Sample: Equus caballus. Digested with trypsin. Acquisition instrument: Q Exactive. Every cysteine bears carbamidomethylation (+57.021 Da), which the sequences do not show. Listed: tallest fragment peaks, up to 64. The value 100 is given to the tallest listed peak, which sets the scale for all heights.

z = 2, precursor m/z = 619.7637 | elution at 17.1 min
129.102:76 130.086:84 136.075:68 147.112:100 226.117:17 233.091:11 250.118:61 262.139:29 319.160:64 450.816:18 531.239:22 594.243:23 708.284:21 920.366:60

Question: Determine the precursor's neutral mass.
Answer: From (m/z − 1.00728) × 2 we get 1237.513 Da.

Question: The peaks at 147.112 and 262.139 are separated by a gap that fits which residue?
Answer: The residue matching the gap of 115.027 is aspartate (D), residue mass 115.027.

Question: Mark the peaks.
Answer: 147.11: y1 +K; 262.14: y2 +D; 319.16: y3 +G; 531.24: y5 +PD; 594.24: b4; 708.28: b5 +N; 920.37: b7 +PD; 129.10: y1-18; 130.09: y1-17; 250.12: a2; 136.08: immonium Y

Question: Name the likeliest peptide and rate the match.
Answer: NYCRNPDGDK (99%)